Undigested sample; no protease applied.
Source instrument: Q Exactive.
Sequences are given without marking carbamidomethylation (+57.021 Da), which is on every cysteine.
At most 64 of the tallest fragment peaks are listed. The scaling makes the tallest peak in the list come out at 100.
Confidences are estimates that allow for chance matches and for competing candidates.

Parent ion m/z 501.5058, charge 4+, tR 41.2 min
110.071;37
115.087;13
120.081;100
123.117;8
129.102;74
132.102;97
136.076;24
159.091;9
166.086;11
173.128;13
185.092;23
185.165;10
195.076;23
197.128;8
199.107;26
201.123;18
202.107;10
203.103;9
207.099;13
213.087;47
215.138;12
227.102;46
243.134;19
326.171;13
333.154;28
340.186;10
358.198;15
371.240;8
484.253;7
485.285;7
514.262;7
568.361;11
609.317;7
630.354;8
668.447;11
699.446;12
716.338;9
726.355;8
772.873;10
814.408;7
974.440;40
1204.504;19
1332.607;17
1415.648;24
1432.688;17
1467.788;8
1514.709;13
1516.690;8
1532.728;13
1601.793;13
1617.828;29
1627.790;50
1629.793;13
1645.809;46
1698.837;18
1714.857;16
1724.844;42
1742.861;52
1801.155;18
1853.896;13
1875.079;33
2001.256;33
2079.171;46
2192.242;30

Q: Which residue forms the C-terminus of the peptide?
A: Residue: leucine or isoleucine (L/I).

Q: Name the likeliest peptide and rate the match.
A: PDLSSHNNHMAKVLTPEL (99%)

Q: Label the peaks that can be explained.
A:
| m/z | ion |
|---|---|
| 110.071 | imm. H |
| 132.102 | y1 |
| 185.092 | a2 |
| 195.076 | b2-H2O |
| 213.087 | b2 |
| 243.134 | y2-H2O |
| 326.171 | b3 |
| 340.186 | y3-H2O |
| 358.198 | y3 |
| 716.338 | b13++ |
| 772.873 | b14++ |
| 814.408 | b15-H2O++ |
| 1204.504 | b11 |
| 1332.607 | b12 |
| 1627.790 | b15-H2O |
| 1645.809 | b15 |
| 1714.857 | a16 |
| 1724.844 | b16-H2O |
| 1742.861 | b16 |
| 1853.896 | b17-H2O |